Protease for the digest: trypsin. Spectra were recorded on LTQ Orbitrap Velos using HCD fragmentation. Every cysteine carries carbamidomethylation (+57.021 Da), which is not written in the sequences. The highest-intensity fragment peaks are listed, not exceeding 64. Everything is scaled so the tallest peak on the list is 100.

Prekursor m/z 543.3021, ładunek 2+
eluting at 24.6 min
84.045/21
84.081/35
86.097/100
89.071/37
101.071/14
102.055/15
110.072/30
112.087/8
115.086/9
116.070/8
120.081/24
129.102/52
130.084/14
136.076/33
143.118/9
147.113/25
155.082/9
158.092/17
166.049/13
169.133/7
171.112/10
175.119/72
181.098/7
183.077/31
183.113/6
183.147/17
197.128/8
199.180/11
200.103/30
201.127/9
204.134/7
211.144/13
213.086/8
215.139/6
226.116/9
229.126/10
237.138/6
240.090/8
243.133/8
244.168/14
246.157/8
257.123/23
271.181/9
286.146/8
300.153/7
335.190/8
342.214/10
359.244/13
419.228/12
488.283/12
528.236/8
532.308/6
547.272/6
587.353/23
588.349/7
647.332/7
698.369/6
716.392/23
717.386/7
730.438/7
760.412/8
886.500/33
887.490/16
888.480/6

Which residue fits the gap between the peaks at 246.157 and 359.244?
The gap equals 113.087 and corresponds to leucine or isoleucine (L/I), which has a residue mass of 113.084.

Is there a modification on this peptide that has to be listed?
No reportable modification.

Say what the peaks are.
175.119 -> y_1 +R | 246.157 -> y_2 +A | 359.244 -> y_3 +L | 488.283 -> y_4 +E | 587.353 -> y_5 +V | 716.392 -> y_6 +E | 886.500 -> y_8 +GL | 200.103 -> b_2 +AQ | 257.123 -> b_3 +G | 158.092 -> y_1-NH3 | 342.214 -> y_3-NH3 | 183.077 -> b_2-NH3 | 229.126 -> a_3 | 300.153 -> internal GLE | 84.045 -> imm(E-H2O) | 86.097 -> imm(L/I) | 101.071 -> imm(Q) | 102.055 -> imm(E) | 112.087 -> imm(R-NH3)

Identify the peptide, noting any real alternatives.
AQGLEVELAR (confident)